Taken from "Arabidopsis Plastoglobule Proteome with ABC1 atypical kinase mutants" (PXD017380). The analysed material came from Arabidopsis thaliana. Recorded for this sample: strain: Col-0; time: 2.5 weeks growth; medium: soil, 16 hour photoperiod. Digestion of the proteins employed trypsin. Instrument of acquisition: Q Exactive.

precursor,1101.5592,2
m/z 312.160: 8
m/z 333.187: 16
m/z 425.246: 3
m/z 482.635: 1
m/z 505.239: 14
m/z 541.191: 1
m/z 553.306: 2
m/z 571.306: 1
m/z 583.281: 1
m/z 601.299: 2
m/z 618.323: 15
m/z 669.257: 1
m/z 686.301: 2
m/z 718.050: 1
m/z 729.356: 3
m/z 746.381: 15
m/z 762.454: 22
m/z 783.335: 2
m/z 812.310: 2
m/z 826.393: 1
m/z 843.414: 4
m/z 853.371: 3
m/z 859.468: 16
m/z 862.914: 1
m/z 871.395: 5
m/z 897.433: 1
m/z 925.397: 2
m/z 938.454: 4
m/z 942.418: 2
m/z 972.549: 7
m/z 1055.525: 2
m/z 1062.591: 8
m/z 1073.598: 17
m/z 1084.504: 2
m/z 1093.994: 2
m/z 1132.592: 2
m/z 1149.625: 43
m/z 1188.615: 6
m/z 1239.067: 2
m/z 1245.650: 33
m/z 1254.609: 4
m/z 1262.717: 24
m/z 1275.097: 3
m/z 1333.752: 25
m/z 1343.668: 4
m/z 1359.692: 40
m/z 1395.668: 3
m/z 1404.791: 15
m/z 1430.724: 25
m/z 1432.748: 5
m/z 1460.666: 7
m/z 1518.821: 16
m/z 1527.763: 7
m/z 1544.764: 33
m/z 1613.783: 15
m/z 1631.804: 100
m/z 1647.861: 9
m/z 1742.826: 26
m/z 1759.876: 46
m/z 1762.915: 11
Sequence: LESIQSNANGDTLLQLGDGTR
Chance of being right: 99%
Modifications: none | Calculated mass: 2201.0924 Da | Error: +5.2 ppm | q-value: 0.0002
Peak annotations: y16 (1631.80), y17 (1759.88), y13 (1359.69), y15 (1544.76), y12 (1245.65), y17-NH3 (1742.83), y14 (1430.72), y10 (1073.60), y8 (859.47), y3 (333.19), y7 (746.38), y6 (618.32), y16-H2O (1613.78), y5 (505.24), b3-H2O (312.16), y15-NH3 (1527.76), y9 (972.55), y11 (1188.62), b13 (1343.67), b8 (843.41), b4-H2O (425.25), y7-NH3 (729.36), b5-H2O (553.31), y6-NH3 (601.30), b8-NH3 (826.39), b5 (571.31)